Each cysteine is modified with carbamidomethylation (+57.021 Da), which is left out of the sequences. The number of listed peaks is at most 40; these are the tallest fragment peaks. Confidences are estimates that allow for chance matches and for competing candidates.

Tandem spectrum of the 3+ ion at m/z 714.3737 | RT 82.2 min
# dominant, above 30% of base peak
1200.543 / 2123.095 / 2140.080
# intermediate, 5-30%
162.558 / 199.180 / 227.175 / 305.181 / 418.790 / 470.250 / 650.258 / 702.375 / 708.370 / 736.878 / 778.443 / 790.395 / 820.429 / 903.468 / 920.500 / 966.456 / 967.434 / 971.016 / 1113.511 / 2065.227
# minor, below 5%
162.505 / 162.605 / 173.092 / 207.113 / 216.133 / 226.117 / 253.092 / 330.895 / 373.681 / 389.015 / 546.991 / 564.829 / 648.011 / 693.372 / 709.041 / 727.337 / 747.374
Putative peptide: EATSLHDIKDKLENELASK 90%
Modified residues: none | Precursor mass error: -0.9 ppm | Explained intensity: 14% | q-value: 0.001 | Precursor neutral mass: 2140.099 Da | Residues whose order the peaks leave open: E1-A2, S4-L5, H6-K11, E13-L16, A17-K19
Identified fragments:
173.092 a2
216.133 y2-18
305.181 y3
708.370 precursor-18(3+)
790.395 y7
820.429 y14(2+)
903.468 y8
920.500 y16(2+)
971.016 y17(2+)

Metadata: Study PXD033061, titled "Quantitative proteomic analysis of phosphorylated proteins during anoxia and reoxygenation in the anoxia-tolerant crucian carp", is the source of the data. Sampled organism(s): Carassius carassius. Recorded for this sample: material: brain; extract: phosphopeptides (TiO2 enrichment). Enzymatic digestion was performed using trypsin. Acquired on Q Exactive.